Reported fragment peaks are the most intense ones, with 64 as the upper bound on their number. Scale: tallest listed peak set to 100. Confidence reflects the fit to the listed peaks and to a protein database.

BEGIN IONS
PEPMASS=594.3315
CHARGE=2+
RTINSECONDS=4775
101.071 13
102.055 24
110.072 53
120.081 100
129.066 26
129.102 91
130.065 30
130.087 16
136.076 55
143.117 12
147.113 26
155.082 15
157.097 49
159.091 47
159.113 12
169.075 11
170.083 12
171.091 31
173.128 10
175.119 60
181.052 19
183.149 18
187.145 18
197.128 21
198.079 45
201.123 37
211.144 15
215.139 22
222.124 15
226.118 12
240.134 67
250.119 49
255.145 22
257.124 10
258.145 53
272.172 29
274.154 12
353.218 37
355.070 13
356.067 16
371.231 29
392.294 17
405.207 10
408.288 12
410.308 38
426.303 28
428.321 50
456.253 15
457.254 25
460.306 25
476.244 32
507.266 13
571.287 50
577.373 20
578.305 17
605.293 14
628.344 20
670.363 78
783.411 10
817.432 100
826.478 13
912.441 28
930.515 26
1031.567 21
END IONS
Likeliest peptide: [Carbamyl]-LTLFVNGQPR, 99%
Theoretical neutral mass: 1186.6459 Da
Precursor error: +2.2 ppm
Order taken from the database: V5-N6, G7-Q8
Ions assigned: {"y7": 817.432, "immonium F": 120.081, "a1": 129.102, "y6": 670.363, "b2-H2O": 240.134, "y1": 175.119, "b2": 258.145, "b1": 157.097, "b3-H2O": 353.218, "b3": 371.231, "y2": 272.172, "y8": 930.515, "y4": 457.254, "internal TL": 215.139, "y2-NH3": 255.145, "internal TL-H2O": 197.128, "y9": 1031.567, "internal TL-CO": 187.145, "immonium Q": 101.071, "internal QP": 226.118}

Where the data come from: The material is from Homo sapiens. Sample details: material: liver tissue; method: LC-MS/MS, Q Exactive HF. Proteins were proteolysed with trypsin. Frag. method: HCD.